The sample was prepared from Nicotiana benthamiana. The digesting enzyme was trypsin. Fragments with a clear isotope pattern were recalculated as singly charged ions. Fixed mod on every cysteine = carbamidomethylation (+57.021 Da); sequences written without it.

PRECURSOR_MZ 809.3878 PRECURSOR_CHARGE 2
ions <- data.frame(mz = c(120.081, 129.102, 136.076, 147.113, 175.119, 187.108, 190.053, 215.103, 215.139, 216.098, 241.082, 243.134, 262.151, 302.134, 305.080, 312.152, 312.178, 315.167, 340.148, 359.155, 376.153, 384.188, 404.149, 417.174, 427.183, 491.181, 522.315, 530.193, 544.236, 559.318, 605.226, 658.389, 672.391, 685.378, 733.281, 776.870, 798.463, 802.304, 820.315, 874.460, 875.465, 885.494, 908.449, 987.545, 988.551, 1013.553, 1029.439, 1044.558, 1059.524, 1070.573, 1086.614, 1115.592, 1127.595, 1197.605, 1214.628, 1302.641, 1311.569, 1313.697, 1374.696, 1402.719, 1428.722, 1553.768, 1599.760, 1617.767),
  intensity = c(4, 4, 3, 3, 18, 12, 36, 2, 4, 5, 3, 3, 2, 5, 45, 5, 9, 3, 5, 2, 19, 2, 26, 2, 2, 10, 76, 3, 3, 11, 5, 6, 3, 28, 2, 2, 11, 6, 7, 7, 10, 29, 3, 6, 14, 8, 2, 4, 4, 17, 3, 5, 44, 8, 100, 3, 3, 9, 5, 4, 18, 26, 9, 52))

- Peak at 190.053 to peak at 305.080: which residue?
  The gap is 115.027, which matches aspartate (D), residue mass 115.027.

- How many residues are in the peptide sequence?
  Its length is 14 residues.

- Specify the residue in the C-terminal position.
  That is arginine (R).

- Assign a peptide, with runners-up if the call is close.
  [+42.0106]-M[+15.9949]DVSGGQSLYPLHR, firm, 99%

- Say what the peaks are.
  {"136.076": "imm Y", "175.119": "y1", "187.108": "internal VS", "190.053": "b1", "215.103": "internal DV", "216.098": "internal QS", "241.082": "b2-CH4SO", "302.134": "internal DVS", "305.080": "b2", "312.178": "y2", "340.148": "b3-CH4SO", "359.155": "internal DVSG", "376.153": "a3", "404.149": "b3", "427.183": "b4-CH4SO", "491.181": "b4", "522.315": "y4", "530.193": "b5-H2O", "605.226": "b6", "685.378": "y5", "733.281": "b7", "798.463": "y6", "802.304": "b8-H2O", "820.315": "b8", "885.494": "y7", "1013.553": "y8", "1070.573": "y9", "1127.595": "y10", "1197.605": "y11-NH3", "1214.628": "y11", "1313.697": "y12", "1428.722": "y13", "1617.767": "precursor"}